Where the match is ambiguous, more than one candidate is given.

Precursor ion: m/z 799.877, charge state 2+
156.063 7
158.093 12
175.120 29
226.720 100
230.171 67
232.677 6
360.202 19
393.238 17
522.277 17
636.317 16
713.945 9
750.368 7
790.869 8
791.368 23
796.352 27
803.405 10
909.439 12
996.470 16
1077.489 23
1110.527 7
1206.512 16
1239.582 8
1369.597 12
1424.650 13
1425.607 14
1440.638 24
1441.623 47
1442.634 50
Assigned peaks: {"175.120": "y1", "360.202": "y3", "803.405": "y7", "1077.489": "y9", "1206.512": "y10", "393.238": "b1", "522.277": "b2", "636.317": "b3", "796.352": "b4", "909.439": "b5", "996.470": "b6", "1110.527": "b7", "1239.582": "b8", "1424.650": "b10", "158.093": "y1-NH3", "790.869": "p-H2O 2+", "791.368": "p-NH3 2+", "230.171": "intact tag"}
Interpretation: (+229.16)-YENC(+57.02)LSNEQGR (highly likely)
Elemental formula: C62[13C]4H104N19[15N]O24S
Share of listed intensity explained: 55%
Backbone bonds with an ion: 9 of 10
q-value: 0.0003
Precursor neutral mass: 1597.739 Da
Stretches of unproven order: Q9-G10

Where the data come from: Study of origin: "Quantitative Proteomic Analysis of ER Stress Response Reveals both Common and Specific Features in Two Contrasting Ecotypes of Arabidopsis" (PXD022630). Sample source (organism): Arabidopsis thaliana. Digest: trypsin. Mass spectrometer Q Exactive, fragmentation HCD.